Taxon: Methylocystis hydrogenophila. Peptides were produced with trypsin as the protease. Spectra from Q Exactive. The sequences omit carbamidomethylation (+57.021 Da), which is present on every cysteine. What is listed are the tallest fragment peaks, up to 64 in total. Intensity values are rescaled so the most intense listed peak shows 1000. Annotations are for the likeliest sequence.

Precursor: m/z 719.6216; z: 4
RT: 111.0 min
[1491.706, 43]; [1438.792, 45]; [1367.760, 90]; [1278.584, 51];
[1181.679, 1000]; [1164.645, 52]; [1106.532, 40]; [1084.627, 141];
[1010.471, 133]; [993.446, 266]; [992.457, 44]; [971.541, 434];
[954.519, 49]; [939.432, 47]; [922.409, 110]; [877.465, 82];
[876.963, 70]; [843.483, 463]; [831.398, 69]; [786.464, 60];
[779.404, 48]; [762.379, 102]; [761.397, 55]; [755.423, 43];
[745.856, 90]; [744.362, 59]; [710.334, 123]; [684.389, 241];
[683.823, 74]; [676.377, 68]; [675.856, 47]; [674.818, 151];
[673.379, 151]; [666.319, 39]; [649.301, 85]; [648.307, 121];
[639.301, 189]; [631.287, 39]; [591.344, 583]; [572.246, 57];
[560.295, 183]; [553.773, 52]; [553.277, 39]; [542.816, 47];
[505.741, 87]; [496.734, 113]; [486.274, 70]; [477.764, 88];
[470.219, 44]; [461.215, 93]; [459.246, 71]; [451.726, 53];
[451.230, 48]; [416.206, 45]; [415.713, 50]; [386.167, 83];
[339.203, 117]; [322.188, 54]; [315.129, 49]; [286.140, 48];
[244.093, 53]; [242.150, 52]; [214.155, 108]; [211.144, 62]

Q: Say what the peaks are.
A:
322.188	y2
459.246	y3
560.295	y4
673.379	y5
786.464	y6
843.483	y7
971.541	y8
486.274	y8 2+
1084.627	y9
542.816	y9 2+
1181.679	y10
591.344	y10 2+
1367.760	y11
684.389	y11 2+
1438.792	y12
755.423	y13 2+
876.963	y16 2+
242.150	b2
666.319	b6
779.404	b7
939.432	b8
470.219	b8 2+
1010.471	b9
505.741	b9 2+
648.307	b12 2+
683.823	b13 2+
954.519	y8-NH3
477.764	y8-NH3 2+
1164.645	y10-NH3
649.301	b6-NH3
761.397	b7-H2O
762.379	b7-NH3
922.409	b8-NH3
461.215	b8-H2O 2+
992.457	b9-H2O
993.446	b9-NH3
496.734	b9-H2O 2+
1106.532	b10-NH3
553.277	b10-H2O 2+
553.773	b10-NH3 2+
1278.584	b12-NH3
639.301	b12-H2O 2+
674.818	b13-H2O 2+
710.334	b14-H2O 2+
745.856	b15-H2O 2+
214.155	a2
211.144	int. PI
244.093	int. GDA
286.140	int. LGD
315.129	int. GDAA
339.203	int. PIQ
877.465	y16 2+ M+1

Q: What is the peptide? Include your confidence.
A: QIEGHTICALGDAAAWPIQGLITHFR 0.99

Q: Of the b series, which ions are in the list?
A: b2, b6, b7, b8, b9, b12 and b13.

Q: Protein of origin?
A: NADH-quinone oxidoreductase subunit F (nuoF, A0ABX6EIA7, Methylocystis rosea), residues 385 to 410.

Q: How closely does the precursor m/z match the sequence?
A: The error is -0.9 ppm relative to the theoretical m/z of 719.6223.

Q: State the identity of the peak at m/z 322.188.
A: At m/z 322.188 the ion is y2, which denotes the last 2 residues (FR), charge 1+.